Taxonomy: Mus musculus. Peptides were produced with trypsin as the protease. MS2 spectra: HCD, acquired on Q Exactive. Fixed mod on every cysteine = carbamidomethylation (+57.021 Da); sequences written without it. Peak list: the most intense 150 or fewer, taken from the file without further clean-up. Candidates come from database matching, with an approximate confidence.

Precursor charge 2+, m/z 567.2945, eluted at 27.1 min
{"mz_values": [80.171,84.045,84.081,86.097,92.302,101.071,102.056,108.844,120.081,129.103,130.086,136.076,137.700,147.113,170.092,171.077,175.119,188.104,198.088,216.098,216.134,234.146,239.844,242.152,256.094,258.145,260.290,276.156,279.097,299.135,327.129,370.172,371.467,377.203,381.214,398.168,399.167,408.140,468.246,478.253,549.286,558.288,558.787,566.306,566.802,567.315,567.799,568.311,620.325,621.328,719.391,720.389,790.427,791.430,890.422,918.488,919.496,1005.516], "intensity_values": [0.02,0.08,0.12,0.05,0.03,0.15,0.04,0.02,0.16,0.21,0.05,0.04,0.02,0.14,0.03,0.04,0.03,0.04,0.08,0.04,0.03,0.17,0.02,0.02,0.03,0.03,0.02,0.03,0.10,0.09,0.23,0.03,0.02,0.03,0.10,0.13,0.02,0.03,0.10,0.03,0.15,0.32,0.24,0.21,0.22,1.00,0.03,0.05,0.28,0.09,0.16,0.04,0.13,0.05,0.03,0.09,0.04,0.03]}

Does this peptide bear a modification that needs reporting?
None.

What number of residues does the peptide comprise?
Its length is 12 residues.

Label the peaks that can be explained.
[(84.045, "imm(E-H2O)"), (84.081, "imm(K-NH3)"), (101.071, "a1"), (102.056, "imm(E)"), (129.103, "y1-H2O"), (130.086, "y1-NH3"), (147.113, "y1"), (188.104, "a2"), (198.088, "b2-H2O"), (216.098, "b2"), (242.152, "internal-AAV"), (256.094, "b3-NH3"), (258.145, "y2-H2O"), (276.156, "y2"), (327.129, "b4-NH3"), (377.203, "y3"), (398.168, "b5-NH3"), (478.253, "y4"), (549.286, "y5"), (558.288, "parent-H2O^2"), (558.787, "parent-H2O^2 M+1"), (620.325, "y6"), (621.328, "y6 M+1"), (719.391, "y7"), (720.389, "y7 M+1"), (790.427, "y8"), (791.430, "y8 M+1"), (918.488, "y10"), (919.496, "y10 M+1"), (1005.516, "y11")]

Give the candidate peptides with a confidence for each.
QSGAAVAATTEK, 99%

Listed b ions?
b2.

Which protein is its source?
Ferrochelatase, mitochondrial (Fech, P22315), residues 37 to 48.

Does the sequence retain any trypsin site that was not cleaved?
There are none.